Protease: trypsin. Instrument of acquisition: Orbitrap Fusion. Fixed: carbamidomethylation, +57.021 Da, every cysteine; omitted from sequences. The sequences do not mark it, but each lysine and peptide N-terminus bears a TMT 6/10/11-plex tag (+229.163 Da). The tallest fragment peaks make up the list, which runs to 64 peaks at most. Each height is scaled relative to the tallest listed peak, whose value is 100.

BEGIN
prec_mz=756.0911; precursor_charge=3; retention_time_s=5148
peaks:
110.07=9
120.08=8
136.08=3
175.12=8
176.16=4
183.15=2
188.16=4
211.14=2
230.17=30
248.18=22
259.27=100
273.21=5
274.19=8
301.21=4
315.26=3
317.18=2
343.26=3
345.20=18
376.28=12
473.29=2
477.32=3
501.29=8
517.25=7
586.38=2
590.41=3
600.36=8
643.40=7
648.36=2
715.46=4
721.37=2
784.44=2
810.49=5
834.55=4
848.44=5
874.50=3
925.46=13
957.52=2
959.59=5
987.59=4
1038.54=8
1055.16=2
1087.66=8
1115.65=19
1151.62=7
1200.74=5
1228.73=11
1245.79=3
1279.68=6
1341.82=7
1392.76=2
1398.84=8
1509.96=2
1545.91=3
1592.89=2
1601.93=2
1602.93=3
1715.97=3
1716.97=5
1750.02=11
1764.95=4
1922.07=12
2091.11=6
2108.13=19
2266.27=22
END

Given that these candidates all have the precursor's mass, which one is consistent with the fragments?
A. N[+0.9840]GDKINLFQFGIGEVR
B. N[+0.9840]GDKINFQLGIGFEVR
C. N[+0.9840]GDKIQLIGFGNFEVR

C: N[+0.9840]GDKIQLIGFGNFEVR. Matched b and y fragment ions: 10 for A, 11 for B and 21 for C.

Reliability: firm, 99%
Annotated peaks: 175.12 is y1 +R, 274.19 is y2 +V, 721.37 is y6, 925.46 is y8 +GF, 1038.54 is y9 +I, 1151.62 is y10 +L, 1279.68 is y11 +Q, 1392.76 is y12 +I, 1750.02 is y13 +K, 1922.07 is y15 +GD, 345.20 is b1 +N[+0.9840], 517.25 is b3 +GD, 874.50 is b4 +K, 987.59 is b5 +I, 1115.65 is b6 +Q, 1228.73 is b7 +L, 1341.82 is b8 +I, 1398.84 is b9 +G, 1545.91 is b10 +F, 1602.93 is b11 +G, 1716.97 is b12 +N, 959.59 is a5, 1200.74 is a7, 2266.27 is precursor, 586.38 is internal-DKI, 643.40 is internal-GDKI, 120.08 is imm. F, 230.17 is cleaved tag